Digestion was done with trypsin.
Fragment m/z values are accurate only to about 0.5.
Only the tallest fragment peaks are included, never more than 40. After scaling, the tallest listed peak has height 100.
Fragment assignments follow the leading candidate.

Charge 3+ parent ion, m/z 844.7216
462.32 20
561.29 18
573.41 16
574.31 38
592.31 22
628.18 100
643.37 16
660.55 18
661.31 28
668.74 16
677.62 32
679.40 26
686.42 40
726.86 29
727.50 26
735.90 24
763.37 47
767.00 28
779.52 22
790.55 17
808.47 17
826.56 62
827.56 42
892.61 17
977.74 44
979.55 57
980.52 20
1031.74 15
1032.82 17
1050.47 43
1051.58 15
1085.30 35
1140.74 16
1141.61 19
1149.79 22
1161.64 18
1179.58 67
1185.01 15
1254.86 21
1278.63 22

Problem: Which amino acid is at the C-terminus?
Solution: K (lysine).

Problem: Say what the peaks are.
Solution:
763.37,y7
979.55,y9
1050.47,y10
1179.58,y11
1278.63,y12
977.74,y18²⁺
1085.30,y20²⁺
1149.79,y21²⁺
767.00,y21³⁺
1141.61,b10
628.18,b11²⁺
677.62,b12²⁺
1140.74,y21-H2O²⁺
561.29,y5 or b5-H2O
980.52,y9 isotope
1051.58,y10 isotope

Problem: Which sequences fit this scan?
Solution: YAESQGFKTEIVEASESDHGGYK
Confidence: 99%

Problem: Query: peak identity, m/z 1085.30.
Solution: m/z 1085.30, ion y20²⁺, the last 20 residues (SQGFKTEIVEASESDHGGYK), charge 2+.

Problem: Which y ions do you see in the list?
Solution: y7, y9, y10, y11, y12, y18, y20 and y21.

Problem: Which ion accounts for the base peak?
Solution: m/z 628.18: b11²⁺, the first 11 residues (YAESQGFKTEI), charge 2+.